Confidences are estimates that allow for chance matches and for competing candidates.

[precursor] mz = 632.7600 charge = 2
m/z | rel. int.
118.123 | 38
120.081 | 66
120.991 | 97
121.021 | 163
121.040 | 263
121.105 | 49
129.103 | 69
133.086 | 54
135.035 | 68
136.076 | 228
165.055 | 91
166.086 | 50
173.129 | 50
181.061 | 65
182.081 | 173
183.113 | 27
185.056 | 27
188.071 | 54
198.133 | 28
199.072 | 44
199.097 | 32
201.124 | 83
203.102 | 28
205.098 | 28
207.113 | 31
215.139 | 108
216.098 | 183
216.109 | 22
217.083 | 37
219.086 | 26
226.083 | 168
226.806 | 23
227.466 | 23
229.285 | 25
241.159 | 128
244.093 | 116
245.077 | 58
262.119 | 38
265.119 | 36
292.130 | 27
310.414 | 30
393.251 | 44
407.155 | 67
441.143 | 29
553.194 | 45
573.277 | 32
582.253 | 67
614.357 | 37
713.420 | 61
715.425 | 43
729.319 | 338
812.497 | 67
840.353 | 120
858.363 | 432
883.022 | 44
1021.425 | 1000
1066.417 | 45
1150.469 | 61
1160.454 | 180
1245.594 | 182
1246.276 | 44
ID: NEYEFRDEY
Chance of being right: 0.99
Next best: none close
Modifications: none
Formula: C56H73N13O21
Calculated mass: 1263.5044 Da
Precursor error: +0.8 ppm
Share of listed intensity explained: 54%
Backbone bonds with an ion: 6 of 8
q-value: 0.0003
Protein's organism: Homo sapiens
Order not shown by the fragments: R6-E8
Explained peaks:
| m/z | ion |
|---|---|
| 120.081 | F immonium |
| 136.076 | Y immonium |
| 182.081 | y1 |
| 216.098 | a2 |
| 217.083 | int DE-CO |
| 226.083 | b2-H2O |
| 244.093 | b2 |
| 245.077 | int DE |
| 407.155 | b3 |
| 582.253 | y4 |
| 729.319 | y5 |
| 840.353 | y6-H2O |
| 858.363 | y6 |
| 1021.425 | y7 |
| 1066.417 | b8-NH3 |
| 1150.469 | y8 |

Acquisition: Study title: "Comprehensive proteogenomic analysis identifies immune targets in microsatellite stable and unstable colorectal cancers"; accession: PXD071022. This one is from Homo sapiens. Recorded for this sample: material: primary tumor tissue (large intestine); clinical group: colorectal adenocarcinoma; extract: HLA class I peptides (W6/32 immunoprecipitation). There was no protease digestion in this experiment. The instrument in this experiment was Orbitrap Ascend.